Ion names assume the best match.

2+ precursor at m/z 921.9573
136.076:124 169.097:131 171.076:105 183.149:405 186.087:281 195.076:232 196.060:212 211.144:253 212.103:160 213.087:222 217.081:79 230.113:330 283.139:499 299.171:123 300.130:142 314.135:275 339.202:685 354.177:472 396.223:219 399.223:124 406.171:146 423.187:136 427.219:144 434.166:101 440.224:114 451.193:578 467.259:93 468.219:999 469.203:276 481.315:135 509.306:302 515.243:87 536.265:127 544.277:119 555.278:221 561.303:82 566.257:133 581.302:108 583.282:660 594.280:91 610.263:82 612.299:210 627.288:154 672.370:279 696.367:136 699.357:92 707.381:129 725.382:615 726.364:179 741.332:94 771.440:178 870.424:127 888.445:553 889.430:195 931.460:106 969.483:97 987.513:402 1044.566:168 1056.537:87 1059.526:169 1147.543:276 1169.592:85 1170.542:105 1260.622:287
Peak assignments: 468.219 (PANAN internal); 339.202 (PIQ internal); 583.282 (y6+); 725.382 (b7+); 888.445 (b8+); 283.139 (y3-H2O+); 354.177 (PANA internal); 987.513 (b9+); 230.113 (y2+); 509.306 (PIQGL internal); 1260.622 (b11+); 672.370 (PIQGLY internal); 469.203 (y5-NH3+); 1147.543 (b10+); 314.135 (b3+); 213.087 (y2-NH3+); 555.278 (b5+); 396.223 (PIQG internal); 612.299 (b6+); 212.103 (y2-H2O+); 427.219 (b4+); 300.130 (NAN internal); 696.367 (y7+); 566.257 (y6-NH3+); 399.223 (a4+); 136.076 (immonium Y); 299.171 (IQG internal); 217.081 (b2+)
Peptide candidates:
* TDPIQGLYVC(+57.02)LPANANP (0.99)
Precursor error: +1.0 ppm
Backbone bonds with an ion: 11 of 16
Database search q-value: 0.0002
Neutral mass: 1841.900 Da
Cleavage: one end was not made by the enzyme
Residues whose order the peaks leave open: T1-D2, P12-A15, N16-P17

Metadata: Source organism: Sordaria macrospora. Sample conditions: strain: R19027 (wild type); genotype: wild type; genome: PRJNA391581; material: mycelium; time: 7 days; medium: BMM liquid medium; method: trypsin digestion, pH 8. Proteins were digested with trypsin.